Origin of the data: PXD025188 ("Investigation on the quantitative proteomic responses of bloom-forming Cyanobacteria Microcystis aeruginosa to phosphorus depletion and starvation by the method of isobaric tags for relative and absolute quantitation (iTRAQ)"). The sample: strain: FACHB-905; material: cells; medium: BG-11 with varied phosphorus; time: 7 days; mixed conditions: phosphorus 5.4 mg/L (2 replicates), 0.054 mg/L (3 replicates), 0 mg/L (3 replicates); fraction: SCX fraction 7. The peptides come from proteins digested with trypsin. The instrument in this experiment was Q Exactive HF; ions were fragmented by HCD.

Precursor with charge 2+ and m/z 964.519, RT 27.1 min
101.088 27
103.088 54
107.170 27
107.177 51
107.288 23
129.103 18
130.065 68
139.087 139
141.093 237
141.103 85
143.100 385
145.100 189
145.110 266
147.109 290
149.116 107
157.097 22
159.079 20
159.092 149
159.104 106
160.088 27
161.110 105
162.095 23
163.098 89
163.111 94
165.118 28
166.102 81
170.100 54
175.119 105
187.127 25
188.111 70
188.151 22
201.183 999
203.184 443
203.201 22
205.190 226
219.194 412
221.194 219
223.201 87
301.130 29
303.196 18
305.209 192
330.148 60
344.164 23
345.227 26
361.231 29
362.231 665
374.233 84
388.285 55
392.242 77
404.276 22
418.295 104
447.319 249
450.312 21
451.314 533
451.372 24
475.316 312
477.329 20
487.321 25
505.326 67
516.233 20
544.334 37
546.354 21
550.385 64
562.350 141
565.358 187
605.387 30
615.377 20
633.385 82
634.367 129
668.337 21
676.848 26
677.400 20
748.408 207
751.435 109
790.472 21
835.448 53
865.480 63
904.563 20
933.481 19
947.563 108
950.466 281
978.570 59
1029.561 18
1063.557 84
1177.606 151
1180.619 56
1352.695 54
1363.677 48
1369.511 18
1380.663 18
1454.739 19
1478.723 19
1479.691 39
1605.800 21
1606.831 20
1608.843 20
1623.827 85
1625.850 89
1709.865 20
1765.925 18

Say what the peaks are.
y1 +K(+304.21) at 451.314 | y2 +N at 565.358 | y3 +W at 751.435 | y4 +N at 865.480 | y5 +L at 978.570 | y7 +SD at 1180.619 | b1 +(+304.21)-G at 362.231 | b2 +I at 475.316 | b3 +S at 562.350 | b4 +A at 633.385 | b5 +D at 748.408 | b6 +S at 835.448 | b7 +D at 950.466 | b8 +L at 1063.557 | b9 +N at 1177.606 | b10 +W at 1363.677 | b3-H2O at 544.334 | b4-H2O at 615.377 | a2 at 447.319 | a4 at 605.387 | imm(W) at 159.092 | whole tag at 305.209

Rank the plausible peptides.
(+304.21)-GISADSDLNWNK(+304.21) (confidence 0.99)

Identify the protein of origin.
Light-independent protochlorophyllide reductase subunit B (chlB, B0JGE2), residues 450 to 461.

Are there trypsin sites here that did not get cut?
No site was missed.

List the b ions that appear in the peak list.
b1, b2, b3, b4, b5, b6, b7, b8, b9 and b10.